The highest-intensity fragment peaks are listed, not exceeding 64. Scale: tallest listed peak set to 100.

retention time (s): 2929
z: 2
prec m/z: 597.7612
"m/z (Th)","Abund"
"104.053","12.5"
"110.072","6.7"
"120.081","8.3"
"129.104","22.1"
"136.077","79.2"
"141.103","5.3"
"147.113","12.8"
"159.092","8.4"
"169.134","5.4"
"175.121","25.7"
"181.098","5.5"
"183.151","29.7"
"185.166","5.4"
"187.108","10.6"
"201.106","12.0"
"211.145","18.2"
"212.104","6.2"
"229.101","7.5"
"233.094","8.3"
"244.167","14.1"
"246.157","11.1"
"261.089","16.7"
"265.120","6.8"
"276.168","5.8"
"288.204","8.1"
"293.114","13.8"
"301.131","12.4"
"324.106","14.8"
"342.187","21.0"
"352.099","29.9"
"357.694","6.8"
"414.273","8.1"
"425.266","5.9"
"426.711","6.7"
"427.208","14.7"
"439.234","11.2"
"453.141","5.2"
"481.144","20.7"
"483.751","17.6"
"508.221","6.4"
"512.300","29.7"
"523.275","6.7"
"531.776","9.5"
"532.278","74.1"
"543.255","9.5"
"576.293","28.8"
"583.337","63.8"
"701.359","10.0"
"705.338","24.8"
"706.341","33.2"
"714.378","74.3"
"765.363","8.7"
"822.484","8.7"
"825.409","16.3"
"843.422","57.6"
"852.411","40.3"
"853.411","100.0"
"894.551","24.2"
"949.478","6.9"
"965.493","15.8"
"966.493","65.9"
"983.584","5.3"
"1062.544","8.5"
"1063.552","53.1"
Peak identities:
- immonium Y, 136.077
- y6, 714.378
- y5, 583.337
- y7, 843.422
- b2, 352.099
- y4, 512.300
- y1, 175.121
- b3, 481.144
- y7-18, 825.409
- a2, 324.106
- immonium M, 104.053
- y2, 288.204
- y6^2+, 357.694
- immonium H, 110.072
- y3, 425.266
Candidate: (fo)-C(cam)YEMASHLR (prob. 80%); alternatively other (prob. 20%)
Observed mass: 1193.508 Da

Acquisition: Material from Homo sapiens was analysed. Sample conditions: strain: RKO; material: cell lysate; health: colorectal cancer; treatment: vehicle (DMSO). Proteins were cut into peptides with trypsin. The peptide ions were fragmented by HCD; the mass spectrometer was Orbitrap Fusion Lumos.